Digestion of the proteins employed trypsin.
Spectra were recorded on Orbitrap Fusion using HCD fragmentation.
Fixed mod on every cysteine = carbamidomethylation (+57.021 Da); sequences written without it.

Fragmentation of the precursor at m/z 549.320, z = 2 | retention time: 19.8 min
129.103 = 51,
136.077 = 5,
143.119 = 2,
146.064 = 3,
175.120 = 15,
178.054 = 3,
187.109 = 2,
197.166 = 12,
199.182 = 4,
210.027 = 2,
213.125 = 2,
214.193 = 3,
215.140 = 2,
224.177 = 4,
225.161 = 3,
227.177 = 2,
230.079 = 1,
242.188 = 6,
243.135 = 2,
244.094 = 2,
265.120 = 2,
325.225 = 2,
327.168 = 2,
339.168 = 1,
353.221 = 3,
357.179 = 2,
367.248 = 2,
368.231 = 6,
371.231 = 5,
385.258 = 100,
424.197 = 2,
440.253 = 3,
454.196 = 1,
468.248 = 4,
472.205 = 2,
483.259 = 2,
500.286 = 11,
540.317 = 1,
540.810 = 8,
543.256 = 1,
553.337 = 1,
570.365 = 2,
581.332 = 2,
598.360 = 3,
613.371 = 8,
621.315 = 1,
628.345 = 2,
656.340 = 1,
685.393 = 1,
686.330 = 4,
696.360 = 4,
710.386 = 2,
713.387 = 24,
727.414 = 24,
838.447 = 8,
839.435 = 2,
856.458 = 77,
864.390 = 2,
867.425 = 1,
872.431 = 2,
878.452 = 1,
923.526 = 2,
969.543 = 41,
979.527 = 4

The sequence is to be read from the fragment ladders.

Precursor: m/z 549.320; charge: 2+; neutral mass: 1096.625 Da.

y ladder, starting at 19.018 for water plus a proton, read from the C-terminus:
y1 175.120: +156.102 = R
y3 385.258: +210.138 = possibly L/I + P
y4 500.286: +115.028 = D
y5 613.371: +113.085 = L/I
y6 727.414: +114.043 = N
y7 856.458: +129.044 = E
y8 969.543: +113.085 = L/I
Intact peptide (MH+) less the final y ion: 128.09 = K

b series, reading in from the N-terminus, initial value a proton (1.007):
b2 242.188: +241.181 = possibly K + L/I
b3 371.231: +129.043 = E
b5 598.360: +227.129 = possibly A + R, or L/I + N, or Q + V
b6 713.387: +115.027 = D
b8 923.526: +210.139 = possibly L/I + P
Remainder from the last b ion to MH+ minus water: 156.10 = R

Combined: KLENLD<gap 210.139>R. These steps give only the mass of each gap. Read L as L or I.

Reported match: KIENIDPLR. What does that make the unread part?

210.139: PL, 210.137 by calculation
Total: 1096.624 Da calculated, 1096.625 Da from the precursor.

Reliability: high
Peaks accounted for: y1 (175.120), a2 (214.193), IE-CO internal (215.140), b2-H2O (224.177), b2-NH3 (225.161), b2 (242.188), IE internal (243.135), EN internal (244.094), IEN-H2O internal (339.168), b3-H2O (353.221), IEN internal (357.179), y3-H2O (367.248), y3-NH3 (368.231), b3 (371.231), y3 (385.258), b4-NH3 (468.248), ENID internal (472.205), y4-NH3 (483.259), y4 (500.286), prec-H2O++ (540.317), prec-NH3++ (540.810), a5 (570.365), b5-NH3 (581.332), b5 (598.360), y5 (613.371), a6 (685.393), b6-NH3 (696.360), y6-NH3 (710.386), b6 (713.387), y6 (727.414), y7-H2O (838.447), y7-NH3 (839.435), y7 (856.458), b8 (923.526), y8 (969.543)